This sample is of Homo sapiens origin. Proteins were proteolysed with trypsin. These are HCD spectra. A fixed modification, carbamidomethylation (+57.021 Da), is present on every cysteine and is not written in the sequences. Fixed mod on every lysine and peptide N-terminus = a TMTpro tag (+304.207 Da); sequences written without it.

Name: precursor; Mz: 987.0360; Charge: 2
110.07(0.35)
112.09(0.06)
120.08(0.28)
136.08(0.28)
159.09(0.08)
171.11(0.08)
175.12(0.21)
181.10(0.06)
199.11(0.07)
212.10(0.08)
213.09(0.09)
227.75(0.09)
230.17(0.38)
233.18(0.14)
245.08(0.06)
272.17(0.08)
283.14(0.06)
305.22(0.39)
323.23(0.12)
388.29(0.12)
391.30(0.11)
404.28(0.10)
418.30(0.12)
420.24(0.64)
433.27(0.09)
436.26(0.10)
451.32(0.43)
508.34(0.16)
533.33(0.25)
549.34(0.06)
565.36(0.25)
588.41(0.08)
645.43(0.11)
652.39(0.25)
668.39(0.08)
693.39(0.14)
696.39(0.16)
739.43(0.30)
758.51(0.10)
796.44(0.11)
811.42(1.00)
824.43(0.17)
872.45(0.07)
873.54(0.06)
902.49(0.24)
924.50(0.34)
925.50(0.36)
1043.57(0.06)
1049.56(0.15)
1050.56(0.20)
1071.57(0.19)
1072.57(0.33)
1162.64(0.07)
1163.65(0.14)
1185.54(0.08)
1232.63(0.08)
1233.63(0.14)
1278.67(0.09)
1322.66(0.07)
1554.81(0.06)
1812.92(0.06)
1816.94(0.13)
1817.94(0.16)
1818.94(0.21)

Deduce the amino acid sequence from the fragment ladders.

Charge 2+ and m/z 987.0360 put the neutral mass of the precursor at 1972.057 Da.

y series from the C-terminal end, starting value H2O + H+ (19.018):
y1 451.32: +432.30 = K(+304.21)
y2 508.34: +57.02 = G
y3 565.36: +57.02 = G
y4 652.39: +87.03 = S
y5 739.43: +87.04 = S
y6 902.49: +163.06 = Y
y7 1049.56: +147.07 = F
y8 1162.64: +113.08 = L/I
From the final y ion to the whole peptide (MH+): 810.42 = a gap (residues unknown)

Reading the b ions from the N-terminus, with a proton (1.007) as the start:
b1 420.24: +419.23 = D with the terminal +304.21
b2 533.33: +113.09 = L/I
b3 696.39: +163.06 = Y
b4 811.42: +115.03 = D
b5 924.50: +113.08 = L/I
b6 1071.57: +147.07 = F

The matched sequence, DLYDIFYSSGGK, has a theoretical mass of 1972.044 Da. Note that the steps do not separate L from I.

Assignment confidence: 0.99
What each peak is:
immonium F 120.08
immonium Y 136.08
whole tag 305.22
b1 420.24
y1 451.32
y2 508.34
b2 533.33
y3 565.36
y4 652.39
a3 668.39
b3 696.39
y5 739.43
b4 811.42
y6 902.49
b5 924.50
b5 iso1 925.50
a6 1043.57
y7 1049.56
b6 1071.57
y8 1162.64